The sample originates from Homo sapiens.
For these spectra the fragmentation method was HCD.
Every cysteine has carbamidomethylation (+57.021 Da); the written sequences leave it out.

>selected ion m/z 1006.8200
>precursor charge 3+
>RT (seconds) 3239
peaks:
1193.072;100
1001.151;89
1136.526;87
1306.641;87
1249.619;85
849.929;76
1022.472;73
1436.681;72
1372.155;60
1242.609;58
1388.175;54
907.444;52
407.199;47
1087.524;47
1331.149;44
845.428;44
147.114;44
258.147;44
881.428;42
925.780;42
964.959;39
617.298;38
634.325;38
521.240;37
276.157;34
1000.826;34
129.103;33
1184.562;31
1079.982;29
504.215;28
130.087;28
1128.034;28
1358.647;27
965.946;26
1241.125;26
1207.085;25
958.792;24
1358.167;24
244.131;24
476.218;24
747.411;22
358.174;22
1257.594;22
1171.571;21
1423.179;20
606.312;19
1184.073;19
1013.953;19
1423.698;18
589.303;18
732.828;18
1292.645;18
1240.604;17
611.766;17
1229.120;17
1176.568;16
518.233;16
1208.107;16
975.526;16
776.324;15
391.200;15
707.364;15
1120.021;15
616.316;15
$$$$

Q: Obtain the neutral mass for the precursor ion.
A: A neutral mass of 3017.438 Da follows from (m/z − 1.00728) × 3.

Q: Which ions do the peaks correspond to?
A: 147.114 (y1 +K), 276.157 (y2 +E), 407.199 (y3 +M), 845.428 (y8), 1257.594 (y11 +PWE), 707.364 (y12 2+ +R), 849.929 (y14 2+ +RE), 907.444 (y15 2+ +D), 964.959 (y16 2+ +D), 1022.472 (y17 2+ +D), 1079.982 (y18 2+ +D), 1136.526 (y19 2+ +L), 1193.072 (y20 2+ +I), 1249.619 (y21 2+ +L), 1331.149 (y22 2+ +Y), 1388.175 (y23 2+ +N), 925.780 (y23 3+), 244.131 (b3 +SGV), 358.174 (b4 +N), 521.240 (b5 +Y), 634.325 (b6 +L), 747.411 (b7 +I), 975.526 (b9 +LD), 881.428 (b15 2+), 1087.524 (b18 2+ +PWE), 1171.571 (b20 2+ +PA), 1207.085 (b21 2+ +A), 1242.609 (b22 2+ +A), 1306.641 (b23 2+ +Q), 1372.155 (b24 2+ +M), 1436.681 (b25 2+ +E), 129.103 (y1-H2O), 130.087 (y1-NH3), 258.147 (y2-H2O), 518.233 (y4-NH3), 1013.953 (y17-NH3 2+), 1184.073 (y20-H2O 2+), 1184.562 (y20-NH3 2+), 1240.604 (y21-H2O 2+), 504.215 (b5-NH3), 616.316 (b6-H2O), 617.298 (b6-NH3), 1000.826 (p-H2O 3+), 1001.151 (p-NH3 3+), 391.200 (internal NYL)

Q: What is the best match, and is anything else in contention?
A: SGVNYLILDDDDRERPWEPAAAQMEK
Est. probability: 0.99